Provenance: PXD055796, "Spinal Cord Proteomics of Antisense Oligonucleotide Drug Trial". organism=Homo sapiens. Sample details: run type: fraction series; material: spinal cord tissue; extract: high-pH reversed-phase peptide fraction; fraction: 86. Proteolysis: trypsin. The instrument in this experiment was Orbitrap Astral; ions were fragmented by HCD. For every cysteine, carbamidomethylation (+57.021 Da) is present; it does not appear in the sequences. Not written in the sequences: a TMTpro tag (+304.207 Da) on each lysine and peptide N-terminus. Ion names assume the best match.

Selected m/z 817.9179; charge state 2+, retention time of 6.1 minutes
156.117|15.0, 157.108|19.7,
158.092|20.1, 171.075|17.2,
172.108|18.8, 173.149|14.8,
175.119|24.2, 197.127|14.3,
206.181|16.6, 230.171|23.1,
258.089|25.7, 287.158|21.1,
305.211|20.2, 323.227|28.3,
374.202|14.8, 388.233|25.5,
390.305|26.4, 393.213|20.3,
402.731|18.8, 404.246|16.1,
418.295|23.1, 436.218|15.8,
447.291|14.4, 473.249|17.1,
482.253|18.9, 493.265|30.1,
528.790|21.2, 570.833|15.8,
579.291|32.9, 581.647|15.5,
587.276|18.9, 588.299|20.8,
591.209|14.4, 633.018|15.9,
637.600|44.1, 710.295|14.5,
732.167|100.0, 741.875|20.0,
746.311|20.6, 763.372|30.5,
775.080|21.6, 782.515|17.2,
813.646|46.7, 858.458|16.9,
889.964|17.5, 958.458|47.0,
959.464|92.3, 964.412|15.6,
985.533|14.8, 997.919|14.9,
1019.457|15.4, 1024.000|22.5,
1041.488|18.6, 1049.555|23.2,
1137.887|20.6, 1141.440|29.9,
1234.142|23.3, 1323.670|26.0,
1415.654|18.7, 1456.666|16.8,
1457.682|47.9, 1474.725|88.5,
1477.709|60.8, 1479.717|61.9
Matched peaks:
175.119 → y1+
746.311 → y6+
958.458 → y8+
418.295 → b1+
1049.555 → b7+
157.108 → y1-H2O+
158.092 → y1-NH3+
390.305 → a1+
305.211 → tag ion
Likeliest peptide: LSGDVLCPCPGR
Estimated confidence: 0.90
PTMs: only the fixed ones
Formula: C62[13C]7H116N18[15N]2O21S2
Mass error: -1.7 ppm
Explained intensity: 13%
Cleavages seen: 5 of 11
Source protein: C-type lectin domain family 14 member A (CLEC14A, Q86T13)
Location: 238-249
Stretches of unproven order: S2-D4, V5-L6, P8-G11